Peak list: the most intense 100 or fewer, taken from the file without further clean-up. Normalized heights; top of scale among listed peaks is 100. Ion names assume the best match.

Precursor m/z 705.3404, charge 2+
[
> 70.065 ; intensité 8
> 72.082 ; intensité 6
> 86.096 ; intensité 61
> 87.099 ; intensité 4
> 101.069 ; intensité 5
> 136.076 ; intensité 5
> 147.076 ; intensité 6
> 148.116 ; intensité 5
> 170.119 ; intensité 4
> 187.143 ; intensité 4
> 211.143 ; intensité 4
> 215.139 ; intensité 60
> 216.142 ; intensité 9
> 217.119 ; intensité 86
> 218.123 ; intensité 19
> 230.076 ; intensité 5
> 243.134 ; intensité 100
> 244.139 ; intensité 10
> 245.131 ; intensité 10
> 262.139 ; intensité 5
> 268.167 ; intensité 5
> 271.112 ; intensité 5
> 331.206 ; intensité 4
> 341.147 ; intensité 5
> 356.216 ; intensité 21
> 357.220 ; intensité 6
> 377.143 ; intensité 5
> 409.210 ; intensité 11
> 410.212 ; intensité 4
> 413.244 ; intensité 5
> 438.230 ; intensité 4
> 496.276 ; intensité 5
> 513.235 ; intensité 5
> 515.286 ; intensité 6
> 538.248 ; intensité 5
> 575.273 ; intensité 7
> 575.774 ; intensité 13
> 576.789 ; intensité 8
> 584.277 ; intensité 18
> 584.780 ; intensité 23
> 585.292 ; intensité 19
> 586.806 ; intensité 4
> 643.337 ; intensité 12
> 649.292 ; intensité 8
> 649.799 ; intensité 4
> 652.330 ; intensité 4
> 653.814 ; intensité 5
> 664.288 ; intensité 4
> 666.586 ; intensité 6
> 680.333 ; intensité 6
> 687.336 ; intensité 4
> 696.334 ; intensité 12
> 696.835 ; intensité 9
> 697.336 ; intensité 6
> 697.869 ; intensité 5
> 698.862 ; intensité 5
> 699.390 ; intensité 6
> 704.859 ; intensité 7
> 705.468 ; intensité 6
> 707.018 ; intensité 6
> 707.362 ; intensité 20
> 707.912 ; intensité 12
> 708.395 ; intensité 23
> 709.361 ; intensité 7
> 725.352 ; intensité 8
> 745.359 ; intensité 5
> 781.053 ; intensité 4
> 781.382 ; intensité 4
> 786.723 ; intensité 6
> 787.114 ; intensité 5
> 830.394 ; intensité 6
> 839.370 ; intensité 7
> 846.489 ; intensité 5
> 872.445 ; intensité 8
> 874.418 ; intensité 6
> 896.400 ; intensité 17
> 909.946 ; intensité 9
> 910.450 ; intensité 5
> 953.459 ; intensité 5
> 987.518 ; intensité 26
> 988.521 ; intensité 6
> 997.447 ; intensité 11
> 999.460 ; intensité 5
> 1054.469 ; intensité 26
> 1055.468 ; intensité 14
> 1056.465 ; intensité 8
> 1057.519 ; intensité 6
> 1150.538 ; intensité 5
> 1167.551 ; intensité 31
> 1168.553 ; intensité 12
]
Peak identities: 262.139: y2 | 409.210: y3 | 538.248: y4 | 839.370: y7 | 896.400: y8 | 997.447: y9 | 1054.469: y10 | 1167.551: y11 | 584.277: y11++ | 243.134: b2 | 356.216: b3 | 413.244: b4 | 872.445: b9 | 1150.538: y11-NH3 | 575.273: y11-H2O++ | 575.774: y11-NH3++ | 496.276: b5-H2O | 215.139: a2 | 696.334: parent-H2O++ | 72.082: imm V | 86.096: imm L/I | 87.099: imm L/I 13C | 216.142: a2 13C | 244.139: b2 13C | 357.220: b3 13C | 410.212: y3 13C | 584.780: y11++ 13C | 696.835: parent-H2O++ 13C | 697.336: parent-H2O++ 13C2 | 1055.468: y10 13C | 1056.465: y10 13C2 | 1168.553: y11 13C
Candidate: LELGTGDSVEFDK (prob. 0.99)
Theoretical neutral mass: 1408.6722 Da
Explained intensity: 52%
Cleavages seen: 8 of 12
Protein: Large ribosomal subunit protein bL21 (rplU, G4SWM1)
Protein positions: 30-42
Protein's organism: Methylotuvimicrobium alcaliphilum
Precursor neutral mass: 1408.666 Da
Order not fixed by the main ion series: L1-E2, D7-V9, D12-K13

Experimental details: The analysed material came from Methylotuvimicrobium alcaliphilum 20Z. Recorded for this sample: material: cells; medium: Pi medium with methane. The proteins had been digested by trypsin. The peptides were measured on 6550 iFunnel Q-TOF LC/MS.